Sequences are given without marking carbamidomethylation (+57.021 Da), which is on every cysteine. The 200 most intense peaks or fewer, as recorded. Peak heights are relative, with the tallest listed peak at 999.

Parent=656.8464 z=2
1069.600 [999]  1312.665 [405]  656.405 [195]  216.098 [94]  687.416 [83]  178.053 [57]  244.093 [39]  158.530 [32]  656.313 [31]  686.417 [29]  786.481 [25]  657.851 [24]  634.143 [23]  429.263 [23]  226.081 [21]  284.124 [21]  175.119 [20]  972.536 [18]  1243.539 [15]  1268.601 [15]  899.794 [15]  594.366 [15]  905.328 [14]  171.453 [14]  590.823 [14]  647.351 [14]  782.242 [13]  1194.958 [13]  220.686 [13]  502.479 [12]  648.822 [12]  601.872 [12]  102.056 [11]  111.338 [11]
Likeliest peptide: NEPDAVAEKLAR
Confidence: 0.99
PTMs: none
Elemental formula: C55H93N17O20
Bonds covered: 6 of 11
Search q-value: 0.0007
Protein match: Serine--tRNA ligase (serS, P0A8L3)
Position in protein: 9-20
Precursor neutral mass: 1311.678 Da
Residues the ladder does not order: N1-E2, A7-A11
Peak identities:
  175.119 y1
  687.416 y6
  786.481 y7
  429.263 y8^2+
  972.536 y9
  1069.600 y10
  244.093 b2
  590.823 y11-H2O^2+
  226.081 b2-H2O
  216.098 a2
  284.124 PDA internal
  102.056 E immonium

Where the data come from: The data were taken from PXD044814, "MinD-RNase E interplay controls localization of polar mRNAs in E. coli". Sample origin: Escherichia coli. Sample conditions: strain: chi1488 (minicell-producing); material: minicells (cell poles); extract: anti-GFP pull-down of MS2-GFP-bound RNA, on-bead tryptic digest. The sample was digested using trypsin. What were the spectra measured on? Q Exactive Plus. Multiply charged fragments may be listed at their singly charged m/z, since the data were charge-deconvoluted.